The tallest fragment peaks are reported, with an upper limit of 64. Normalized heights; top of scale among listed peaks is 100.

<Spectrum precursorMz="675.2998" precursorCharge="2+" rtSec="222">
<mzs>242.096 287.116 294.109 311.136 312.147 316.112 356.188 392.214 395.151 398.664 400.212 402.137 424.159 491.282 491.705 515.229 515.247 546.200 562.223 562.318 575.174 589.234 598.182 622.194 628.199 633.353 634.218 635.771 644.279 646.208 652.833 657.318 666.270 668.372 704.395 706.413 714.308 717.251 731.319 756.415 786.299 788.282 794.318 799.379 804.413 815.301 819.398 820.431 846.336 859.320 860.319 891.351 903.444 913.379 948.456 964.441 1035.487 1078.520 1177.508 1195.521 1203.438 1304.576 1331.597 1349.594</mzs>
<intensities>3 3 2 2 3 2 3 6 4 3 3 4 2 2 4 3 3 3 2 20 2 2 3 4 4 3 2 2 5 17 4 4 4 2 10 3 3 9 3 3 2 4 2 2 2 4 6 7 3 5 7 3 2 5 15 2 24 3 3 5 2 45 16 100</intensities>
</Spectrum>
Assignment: [+57.0215]-PC[+57.0215]SEDAAAVSASK - 90%
Theoretical neutral mass: 1348.5929 Da
Backbone bonds with an ion: 8 of 12
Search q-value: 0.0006
Measured neutral mass: 1348.585 Da
Stretches of unproven order: E4-D5, S10-K13
Annotation: 287.116 (a(2)) | 316.112 (EDA internal) | 392.214 (y(4)) | 402.137 (b(3)) | 491.282 (y(5)) | 562.318 (y(6)) | 628.199 (b(5)-H2O) | 633.353 (y(7)) | 646.208 (b(5)) | 704.395 (y(8)) | 717.251 (b(6)) | 788.282 (b(7)) | 859.320 (b(8)) | 948.456 (y(10)) | 1035.487 (y(11)) | 1177.508 (y(12)-H2O) | 1195.521 (y(12)) | 1349.594 (p)

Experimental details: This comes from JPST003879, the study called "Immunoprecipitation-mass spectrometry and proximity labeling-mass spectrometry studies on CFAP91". Sample: Mus musculus. Sample conditions: method: nanoLC-MS/MS, timsTOF Pro. Digestion: trypsin.